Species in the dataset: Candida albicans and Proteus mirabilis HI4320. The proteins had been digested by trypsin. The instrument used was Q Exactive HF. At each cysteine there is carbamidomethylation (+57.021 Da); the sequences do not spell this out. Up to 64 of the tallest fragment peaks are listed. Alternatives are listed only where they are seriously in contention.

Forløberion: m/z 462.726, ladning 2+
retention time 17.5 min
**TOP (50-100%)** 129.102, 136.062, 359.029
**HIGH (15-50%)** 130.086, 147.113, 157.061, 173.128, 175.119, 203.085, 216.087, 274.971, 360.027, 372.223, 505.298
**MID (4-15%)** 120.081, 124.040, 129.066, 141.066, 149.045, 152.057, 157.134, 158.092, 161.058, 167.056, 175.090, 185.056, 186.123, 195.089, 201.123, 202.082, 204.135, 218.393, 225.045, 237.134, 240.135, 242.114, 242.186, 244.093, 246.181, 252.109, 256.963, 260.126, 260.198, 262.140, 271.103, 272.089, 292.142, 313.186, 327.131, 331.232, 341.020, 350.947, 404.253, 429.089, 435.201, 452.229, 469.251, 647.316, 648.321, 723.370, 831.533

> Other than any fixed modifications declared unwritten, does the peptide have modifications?
No, nothing to report.

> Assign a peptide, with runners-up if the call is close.
SNSMTGTVK
Conf.: near certain

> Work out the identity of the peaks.
y1-H2O = 129.102, y1 = 147.113, y1-NH3 = 130.086, y5 = 505.298, b2 = 202.082, y4 = 404.253, y7 = 723.370, b3-NH3 = 272.089, y2 = 246.181, b2-NH3 = 185.056, b3-H2O = 271.103

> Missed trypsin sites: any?
None were missed.

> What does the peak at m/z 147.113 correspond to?
Ion: y1. m/z: 147.113. Corresponds to the last residue (K), charge 1+.

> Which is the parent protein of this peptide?
Cold shock protein (PMI0972, B4EVJ6, Proteus mirabilis), residues 2 to 10.

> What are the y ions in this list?
y1, y2, y4, y5 and y7.